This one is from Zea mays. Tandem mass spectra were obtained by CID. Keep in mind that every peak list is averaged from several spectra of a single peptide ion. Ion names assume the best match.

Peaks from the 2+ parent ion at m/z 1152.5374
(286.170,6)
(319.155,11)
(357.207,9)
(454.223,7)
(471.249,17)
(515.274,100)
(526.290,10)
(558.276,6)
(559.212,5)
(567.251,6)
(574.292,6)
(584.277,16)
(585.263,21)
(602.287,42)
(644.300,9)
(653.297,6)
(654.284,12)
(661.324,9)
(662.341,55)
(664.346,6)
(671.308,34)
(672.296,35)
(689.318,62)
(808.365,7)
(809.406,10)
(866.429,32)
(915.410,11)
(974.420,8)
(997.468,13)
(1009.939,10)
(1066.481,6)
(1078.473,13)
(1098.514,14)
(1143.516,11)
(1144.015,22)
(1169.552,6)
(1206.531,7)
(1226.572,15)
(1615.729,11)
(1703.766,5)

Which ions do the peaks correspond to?
319.155 is y3, 515.274 is y5, 662.341 is y6, 809.406 is y7, 866.429 is y8, 997.468 is y9, 1098.514 is y10, 1169.552 is y11, 1226.572 is y12, 1615.729 is y15, 808.365 is y15^2, 974.420 is y18^2, 1009.939 is y19^2, 1066.481 is y20^2, 286.170 is b3, 357.207 is b4, 471.249 is b5, 602.287 is b6, 689.318 is b7, 915.410 is b9, 1078.473 is b10, 1206.531 is b12, 454.223 is b5-NH3, 584.277 is b6-H2O, 671.308 is b7-H2O, 672.296 is b7-NH3, 574.292 is a6, 661.324 is a7, 1143.516 is p-H2O^2, 1144.015 is p-NH3^2

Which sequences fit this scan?
ATIANMSPEYGATMGFFPVDGK 0.99

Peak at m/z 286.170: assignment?
Identity of m/z 286.170: b3 - the first 3 residues (ATI), charge 1+.

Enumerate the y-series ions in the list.
y3, y5, y6, y7, y8, y9, y10, y11, y12, y15, y18, y19 and y20.

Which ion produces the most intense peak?
The peak at m/z 515.274 is y5: the last 5 residues (PVDGK), charge 1+.

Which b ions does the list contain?
b3, b4, b5, b6, b7, b9, b10 and b12.